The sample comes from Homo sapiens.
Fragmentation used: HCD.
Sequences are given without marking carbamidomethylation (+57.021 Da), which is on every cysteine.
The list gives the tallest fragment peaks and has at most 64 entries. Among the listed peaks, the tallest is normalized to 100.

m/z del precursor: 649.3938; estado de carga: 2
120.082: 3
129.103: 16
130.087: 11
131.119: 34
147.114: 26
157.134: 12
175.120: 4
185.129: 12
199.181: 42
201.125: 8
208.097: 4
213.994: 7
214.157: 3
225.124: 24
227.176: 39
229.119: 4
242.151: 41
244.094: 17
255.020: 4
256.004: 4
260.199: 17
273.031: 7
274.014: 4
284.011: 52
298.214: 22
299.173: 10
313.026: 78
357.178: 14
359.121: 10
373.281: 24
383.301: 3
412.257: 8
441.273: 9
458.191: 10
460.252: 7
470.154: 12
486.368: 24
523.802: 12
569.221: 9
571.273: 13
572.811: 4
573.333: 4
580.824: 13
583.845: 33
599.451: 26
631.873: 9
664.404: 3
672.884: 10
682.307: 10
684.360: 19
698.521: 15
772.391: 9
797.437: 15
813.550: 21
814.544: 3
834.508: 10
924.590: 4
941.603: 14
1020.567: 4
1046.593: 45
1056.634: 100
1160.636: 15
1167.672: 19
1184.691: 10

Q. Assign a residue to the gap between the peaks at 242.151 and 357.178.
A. The separation is 115.027, consistent with aspartate (D) at residue mass 115.027.

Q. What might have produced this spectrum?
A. IQDQDVLLLIK, 99%

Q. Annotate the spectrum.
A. 129.103 is y1-H2O+ | 130.087 is y1-NH3+ | 147.114 is y1+ | 199.181 is int(LL-CO) | 214.157 is a2+ | 225.124 is b2-NH3+ | 227.176 is int(LL) | 242.151 is b2+ | 244.094 is int(QD) | 260.199 is y2+ | 357.178 is b3+ | 359.121 is int(DQD) | 373.281 is y3+ | 441.273 is int(DVLL) | 458.191 is int(DQDV) | 486.368 is y4+ | 583.845 is y10-H2O++ | 599.451 is y5+ | 682.307 is b6-NH3+ | 698.521 is y6+ | 813.550 is y7+ | 941.603 is y8+ | 1056.634 is y9+ | 1167.672 is y10-NH3+ | 1184.691 is y10+

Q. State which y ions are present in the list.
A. y1, y2, y3, y4, y5, y6, y7, y8, y9 and y10.